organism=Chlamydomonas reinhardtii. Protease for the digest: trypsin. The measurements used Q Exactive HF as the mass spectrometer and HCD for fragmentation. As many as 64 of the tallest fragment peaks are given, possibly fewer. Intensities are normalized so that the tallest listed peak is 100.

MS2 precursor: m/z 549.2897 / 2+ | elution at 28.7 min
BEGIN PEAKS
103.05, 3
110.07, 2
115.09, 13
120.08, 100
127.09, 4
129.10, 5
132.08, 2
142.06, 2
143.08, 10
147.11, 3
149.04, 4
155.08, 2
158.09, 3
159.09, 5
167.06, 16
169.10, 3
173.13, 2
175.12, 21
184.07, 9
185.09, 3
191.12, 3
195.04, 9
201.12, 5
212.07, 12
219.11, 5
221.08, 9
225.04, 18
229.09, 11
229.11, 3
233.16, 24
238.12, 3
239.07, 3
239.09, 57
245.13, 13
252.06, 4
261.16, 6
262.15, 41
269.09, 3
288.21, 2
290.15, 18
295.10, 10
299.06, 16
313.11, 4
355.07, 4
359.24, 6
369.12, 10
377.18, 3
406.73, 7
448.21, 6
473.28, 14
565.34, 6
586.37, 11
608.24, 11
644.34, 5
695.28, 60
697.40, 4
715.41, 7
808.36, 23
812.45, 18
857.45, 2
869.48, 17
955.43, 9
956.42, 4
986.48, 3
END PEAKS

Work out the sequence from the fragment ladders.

Precursor record: m/z 549.2897 | charge 2+ | neutral mass 1096.565 Da.

y ladder as read from the C-terminus, with water plus a proton (19.018) as the base:
y1 175.12: +156.10 = R
y2 288.21: +113.09 = L/I
y3 359.24: +71.03 = A
y4 473.28: +114.04 = N
y5 586.37: +113.09 = L/I
y6 715.41: +129.04 = E
y7 812.45: +97.04 = P
y8 869.48: +57.03 = G
Final y -> MH+: 228.09 = a gap that fits D + L/I, or E + V, or M + P, or N + N (order open)

The steps fix [gap 228.09]GPELNALR, where a mass stands for residues that they leave open. L stands for leucine or isoleucine, which have the same mass.

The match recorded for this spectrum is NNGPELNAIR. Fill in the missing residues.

NN weighs 228.086, for the gap of 228.09.
The whole peptide comes to 1096.563 Da, against 1096.565 measured.

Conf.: very high, 99%
Fragment assignments: y1-NH3 at 158.09; y1 at 175.12; b2-NH3 at 212.07; b2 at 229.09; b3-NH3 at 269.09; y2 at 288.21; y3 at 359.24; y7 2+ at 406.73; y4 at 473.28; y5 at 586.37; y6-H2O at 697.40; y6 at 715.41; y7 at 812.45; y8 at 869.48